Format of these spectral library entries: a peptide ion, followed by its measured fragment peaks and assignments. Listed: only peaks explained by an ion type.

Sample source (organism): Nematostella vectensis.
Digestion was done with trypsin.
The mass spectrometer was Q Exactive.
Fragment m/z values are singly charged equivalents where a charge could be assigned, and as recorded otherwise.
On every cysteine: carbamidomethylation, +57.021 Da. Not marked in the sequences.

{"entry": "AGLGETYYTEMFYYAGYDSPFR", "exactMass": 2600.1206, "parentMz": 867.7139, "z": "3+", "mass": [207.113, 235.108, 265.117, 283.145, 292.129, 299.138, 311.138, 327.134, 402.213, 419.239, 489.247, 506.272, 621.298, 674.317, 692.328, 784.360, 823.359, 841.382, 855.390, 912.418, 938.417, 1067.467, 1075.483, 1085.472, 1198.511, 1216.512, 1238.547, 1345.586, 1363.591, 1385.601, 1508.646, 1526.652], "y": [6, 5, 1, 3, 3, 9, 1, 4, 4, 9, 2, 52, 23, 2, 2, 26, 1, 100, 3, 69, 3, 6, 43, 13, 5, 20, 22, 10, 7, 6, 6, 6], "label": ["YA-CO internal", "YA internal", "TY internal", "FY-CO internal", "YAG internal", "YY-CO internal", "FY internal", "YY internal", "y3-NH3", "y3", "y4-NH3", "y4", "y5", "b7-H2O", "b7", "y6", "y13++", "y7", "b8", "y8", "b9-H2O", "b10-H2O", "y9", "b10", "b11-H2O", "b11", "y10", "b12-H2O", "b12", "y11", "b13-H2O", "b13"]}
ID confidence: 99%

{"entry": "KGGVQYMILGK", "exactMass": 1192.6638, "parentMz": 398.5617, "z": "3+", "mass": [84.045, 84.081, 86.097, 101.071, 104.053, 129.102, 130.086, 136.076, 147.113, 186.123, 204.134, 217.137, 245.131, 295.111, 317.218, 342.213, 430.302, 453.246, 470.271, 561.343, 616.309, 633.333, 724.405], "y": [47, 45, 79, 16, 41, 42, 15, 100, 29, 14, 53, 9, 7, 9, 46, 23, 31, 11, 17, 18, 10, 21, 11], "label": ["Imm-Q-NH3", "Imm-K-NH3", "Imm-L/I", "Imm-Q", "Imm-M", "y1-H2O", "y1-NH3", "Imm-Y", "y1", "b2", "y2", "MI-CO internal", "MI internal", "YM internal", "y3", "b4", "y4", "b5-NH3", "b5", "y5", "b6-NH3", "b6", "y6"]}
ID confidence: 99%

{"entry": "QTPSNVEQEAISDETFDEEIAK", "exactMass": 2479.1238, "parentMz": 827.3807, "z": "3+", "mass": [185.092, 218.150, 230.114, 258.108, 528.242, 589.320, 609.298, 610.284, 627.308, 704.347, 738.337, 756.351, 851.414, 884.407, 952.461, 1013.454, 1066.477, 1081.503, 1084.487, 1196.533, 1265.551, 1283.564, 1396.646], "y": [12, 16, 17, 20, 13, 18, 15, 30, 22, 33, 21, 35, 40, 25, 31, 43, 28, 32, 31, 52, 17, 100, 24], "label": ["PS internal", "y2", "b2", "EQ internal", "b5", "y5", "b6-H2O", "b6-NH3", "b6", "y6", "b7-H2O", "b7", "y7", "b8", "y8", "b9", "b10-H2O", "y9", "b10", "y10", "y11-H2O", "y11", "y12"]}
ID confidence: 99%

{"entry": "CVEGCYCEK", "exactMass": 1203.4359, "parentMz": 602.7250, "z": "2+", "mass": [84.045, 84.081, 102.055, 129.102, 130.087, 133.043, 136.076, 147.113, 232.111, 260.106, 389.148, 436.185, 599.248, 759.281, 816.298, 945.340], "y": [8, 11, 6, 19, 3, 17, 5, 6, 100, 22, 5, 9, 7, 4, 24, 45], "label": ["Imm-E-H2O", "Imm-K-NH3", "Imm-E", "y1-H2O", "y1-NH3", "a1", "Imm-Y", "y1", "a2", "b2", "b3", "y3", "y4", "y5", "y6", "y7"]}
ID confidence: 99%

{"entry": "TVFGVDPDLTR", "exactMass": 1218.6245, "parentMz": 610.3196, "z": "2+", "mass": [86.097, 120.081, 173.128, 175.119, 177.103, 201.123, 205.097, 215.102, 276.168, 304.166, 389.250, 405.213, 419.191, 601.330, 716.358, 815.421, 872.448, 1019.515], "y": [6, 34, 100, 4, 1, 34, 13, 1, 2, 5, 9, 3, 11, 87, 24, 8, 30, 55], "label": ["Imm-L/I", "Imm-F", "a2", "y1", "FG-CO internal", "b2", "FG internal", "VD internal", "y2", "VFG internal", "y3", "b4", "FGVD internal", "y5", "b7", "y7", "y8", "y9"]}
ID confidence: 99%

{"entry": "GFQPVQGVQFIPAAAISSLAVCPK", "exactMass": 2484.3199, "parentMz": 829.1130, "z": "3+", "mass": [177.102, 185.128, 205.097, 240.134, 244.165, 285.157, 311.171, 325.187, 333.156, 404.196, 424.255, 481.279, 503.265, 574.302, 609.338, 657.333, 687.388, 756.401, 774.417, 813.427, 861.449, 941.478, 974.535, 1045.573, 1088.555, 1116.606, 1184.609, 1187.635, 1201.635, 1284.697], "y": [16, 8, 11, 28, 19, 6, 26, 13, 16, 39, 9, 7, 16, 29, 10, 9, 10, 22, 28, 9, 66, 10, 25, 19, 21, 10, 10, 7, 37, 100], "label": ["a2", "AI internal", "b2", "PAA internal", "y2", "VQG internal", "PAAA internal", "QPV internal", "b3", "y3", "PAAAI internal", "PVQGV internal", "y4", "y5", "PVQGVQ internal", "b6", "y6", "y7-H2O", "y7", "b8", "y8", "b9", "y9", "y10", "b10", "y11", "b11-NH3", "y12", "b11", "y13"]}
ID confidence: 99%